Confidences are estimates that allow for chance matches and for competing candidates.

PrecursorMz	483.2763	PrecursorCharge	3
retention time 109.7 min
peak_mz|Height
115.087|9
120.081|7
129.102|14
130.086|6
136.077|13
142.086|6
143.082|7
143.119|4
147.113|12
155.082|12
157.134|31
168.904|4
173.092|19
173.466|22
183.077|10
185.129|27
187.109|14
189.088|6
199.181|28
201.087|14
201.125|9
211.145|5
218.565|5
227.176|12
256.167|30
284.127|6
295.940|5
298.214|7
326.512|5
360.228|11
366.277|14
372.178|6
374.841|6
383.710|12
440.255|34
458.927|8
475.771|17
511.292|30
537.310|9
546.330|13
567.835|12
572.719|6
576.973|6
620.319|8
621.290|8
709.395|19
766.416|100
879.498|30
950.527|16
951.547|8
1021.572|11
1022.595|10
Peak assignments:
m/z 147.113: y1
m/z 360.228: y3
m/z 546.330: y4
m/z 709.395: y5
m/z 766.416: y6
m/z 383.710: y6 2+
m/z 879.498: y7
m/z 440.255: y7 2+
m/z 950.527: y8
m/z 475.771: y8 2+
m/z 1021.572: y9
m/z 511.292: y9 2+
m/z 567.835: y10 2+
m/z 201.087: b2
m/z 129.102: y1-H2O
m/z 130.086: y1-NH3
m/z 183.077: b2-H2O
m/z 173.092: a2
m/z 115.087: int AA-CO
m/z 143.082: int AA
m/z 157.134: int AL-CO
m/z 185.129: int AL
m/z 199.181: int LL-CO
m/z 227.176: int LL
m/z 256.167: int LAA
m/z 298.214: int ALL
m/z 136.077: imm(Y)
Candidate peptides:
* EALLAALGYK(+58.01)NVK: medium
Precursor neutral mass: 1446.807 Da

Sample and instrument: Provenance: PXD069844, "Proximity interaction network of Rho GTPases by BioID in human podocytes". In terms of species, the sample is from Homo sapiens. Sample details: material: immortalized podocytes, streptavidin pulldown; treatment: BioID bait Rac1; genotype: wild type. Peptides were generated by digestion with trypsin. Acquired on Orbitrap Fusion.